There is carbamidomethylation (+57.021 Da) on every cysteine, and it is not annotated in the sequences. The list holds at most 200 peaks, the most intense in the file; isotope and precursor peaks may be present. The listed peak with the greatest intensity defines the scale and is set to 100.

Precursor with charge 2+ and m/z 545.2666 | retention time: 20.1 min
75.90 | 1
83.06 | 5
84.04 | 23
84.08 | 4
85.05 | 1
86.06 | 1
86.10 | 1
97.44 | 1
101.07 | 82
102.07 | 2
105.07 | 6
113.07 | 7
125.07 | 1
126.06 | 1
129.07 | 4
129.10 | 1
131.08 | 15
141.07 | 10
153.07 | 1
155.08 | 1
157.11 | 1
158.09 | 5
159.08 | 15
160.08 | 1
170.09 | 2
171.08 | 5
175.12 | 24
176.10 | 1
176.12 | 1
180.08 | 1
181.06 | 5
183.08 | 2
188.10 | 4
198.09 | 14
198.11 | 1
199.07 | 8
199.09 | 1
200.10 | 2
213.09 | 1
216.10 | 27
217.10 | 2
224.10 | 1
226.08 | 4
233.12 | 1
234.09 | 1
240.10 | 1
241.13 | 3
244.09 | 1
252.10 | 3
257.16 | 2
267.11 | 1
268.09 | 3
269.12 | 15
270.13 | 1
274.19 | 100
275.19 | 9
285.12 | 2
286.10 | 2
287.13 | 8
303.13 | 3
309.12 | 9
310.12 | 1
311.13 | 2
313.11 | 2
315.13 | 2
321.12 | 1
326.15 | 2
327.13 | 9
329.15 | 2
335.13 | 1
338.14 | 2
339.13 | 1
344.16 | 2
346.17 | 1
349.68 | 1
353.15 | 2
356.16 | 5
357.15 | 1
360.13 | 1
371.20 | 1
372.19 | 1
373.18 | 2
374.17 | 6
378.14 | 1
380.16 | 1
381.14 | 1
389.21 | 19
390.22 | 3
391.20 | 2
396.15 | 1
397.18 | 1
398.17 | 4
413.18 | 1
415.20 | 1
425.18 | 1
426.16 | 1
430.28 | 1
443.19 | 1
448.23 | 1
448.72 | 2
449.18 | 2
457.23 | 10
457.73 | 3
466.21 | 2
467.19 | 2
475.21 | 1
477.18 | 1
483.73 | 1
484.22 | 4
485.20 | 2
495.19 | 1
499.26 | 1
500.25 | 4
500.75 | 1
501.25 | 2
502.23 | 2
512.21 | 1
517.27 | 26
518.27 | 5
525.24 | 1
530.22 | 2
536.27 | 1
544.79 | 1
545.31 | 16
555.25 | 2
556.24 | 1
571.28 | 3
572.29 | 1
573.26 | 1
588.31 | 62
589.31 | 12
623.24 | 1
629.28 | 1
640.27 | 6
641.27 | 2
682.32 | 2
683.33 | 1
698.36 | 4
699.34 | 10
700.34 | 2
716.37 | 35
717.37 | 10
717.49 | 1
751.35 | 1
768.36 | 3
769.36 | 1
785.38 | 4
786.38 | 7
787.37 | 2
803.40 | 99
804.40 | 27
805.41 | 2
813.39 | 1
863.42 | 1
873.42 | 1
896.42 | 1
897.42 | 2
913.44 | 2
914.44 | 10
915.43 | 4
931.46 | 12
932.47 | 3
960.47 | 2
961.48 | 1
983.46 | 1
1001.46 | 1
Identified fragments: 175.12 = y_1; 274.19 = y_2; 389.21 = y_3; 517.27 = y_4; 588.31 = y_5; 716.37 = y_6; 803.40 = y_7; 931.46 = y_8; 159.08 = b_2; 287.13 = b_3; 374.17 = b_4; 502.23 = b_5; 573.26 = b_6; 157.11 = y_1-H2O; 158.09 = y_1-NH3; 257.16 = y_2-NH3; 371.20 = y_3-H2O; 372.19 = y_3-NH3; 499.26 = y_4-H2O; 500.25 = y_4-NH3; 571.28 = y_5-NH3; 698.36 = y_6-H2O; 699.34 = y_6-NH3; 349.68 = y_6-H2O++; 785.38 = y_7-H2O; 786.38 = y_7-NH3; 913.44 = y_8-H2O; 914.44 = y_8-NH3; 457.23 = y_8-H2O++; 1001.46 = y_9-NH3; 141.07 = b_2-H2O; 269.12 = b_3-H2O; 356.16 = b_4-H2O; 484.22 = b_5-H2O; 485.20 = b_5-NH3; 555.25 = b_6-H2O; 556.24 = b_6-NH3; 131.08 = a_2; 346.17 = a_4; 188.10 = int SQ-CO; 198.09 = int SQ-H2O; 200.10 = int QA; 216.10 = int SQ; 244.09 = int QD; 285.12 = int SQS-H2O; 303.13 = int SQS; 315.13 = int AQD; 326.15 = int QSQ-H2O; 344.16 = int QSQ; 415.20 = int QSQA; 443.19 = int QAQD; 84.04 = imm Q-NH3; 101.07 = imm Q; 85.05 = imm Q-NH3 iso1; 102.07 = imm Q iso1; 160.08 = b_2 iso1; 176.12 = y_1 iso1; 199.09 = int SQ-H2O iso1; 217.10 = int SQ iso1; 270.13 = b_3-H2O iso1; 275.19 = y_2 iso1; 390.22 = y_3 iso1; 457.73 = y_8-H2O++ iso1; 501.25 = y_4-NH3 iso1; 518.27 = y_4 iso1; 572.29 = y_5-NH3 iso1; 589.31 = y_5 iso1; 700.34 = y_6-NH3 iso1; 717.37 = y_6 iso1; 804.40 = y_7 iso1; 805.41 = y_7 iso2; 915.43 = y_8-NH3 iso1; 932.47 = y_8 iso1
Candidate sequences:
1. ASQSQAQDVR: secure
Mods: none
Molecular formula: C42H72N16O18
Intensity explained: 81%
Bonds covered: 8 of 9
Protein: Isocitrate dehydrogenase [NAD] subunit, mitochondrial (Idh3b, Q91VA7)
Precursor neutral mass: 1088.519 Da
Peptide ends: one end was not made by the enzyme
Stretches of unproven order: A1-S2

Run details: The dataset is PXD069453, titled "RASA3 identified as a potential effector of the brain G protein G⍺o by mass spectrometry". Origin (species): Mus musculus. Conditions of this sample: material: whole brain lysate immunoprecipitate; treatment: anti-Gαo IP, GDP; dose: 100 µM nucleotide; extract: gel plug in-gel tryptic digest. The proteins underwent trypsin digestion. The instrument was Q Exactive Plus.